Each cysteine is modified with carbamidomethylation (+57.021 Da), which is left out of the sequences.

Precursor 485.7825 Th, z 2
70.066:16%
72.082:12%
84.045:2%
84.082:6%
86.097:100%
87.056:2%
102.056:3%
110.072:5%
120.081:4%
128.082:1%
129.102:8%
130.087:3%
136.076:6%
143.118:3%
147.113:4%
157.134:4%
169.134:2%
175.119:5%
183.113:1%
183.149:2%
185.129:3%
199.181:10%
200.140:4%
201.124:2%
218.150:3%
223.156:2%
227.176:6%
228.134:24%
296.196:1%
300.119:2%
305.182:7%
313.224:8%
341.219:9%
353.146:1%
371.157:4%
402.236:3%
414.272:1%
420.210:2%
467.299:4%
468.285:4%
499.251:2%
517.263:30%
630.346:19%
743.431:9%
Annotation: 147.113 [y1 +K], 218.150 [y2 +A], 305.182 [y3 +S], 420.210 [y4 +D], 517.263 [y5 +P], 630.346 [y6 +I], 743.431 [y7 +I], 228.134 [b3 +GGL], 341.219 [b4 +I], 129.102 [y1-H2O], 130.087 [y1-NH3], 201.124 [y2-NH3], 499.251 [y5-H2O], 87.056 [a2], 200.140 [a3], 313.224 [a4], 199.181 [internal LI-CO], 227.176 [internal LI], 300.119 [internal PDS], 371.157 [internal PDSA], 70.066 [Imm-P], 84.082 [Imm-K-NH3], 86.097 [Imm-L/I]
Top candidate: GGLIIPDSAK, 0.99
PTMs: none
Chemical formula: C43H75N11O14
Calculated mass: 969.5495 Da
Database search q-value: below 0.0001

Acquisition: Organism of origin: Paracoccus denitrificans PD1222. Proteins were digested with trypsin. The instrument in this experiment was Q Exactive.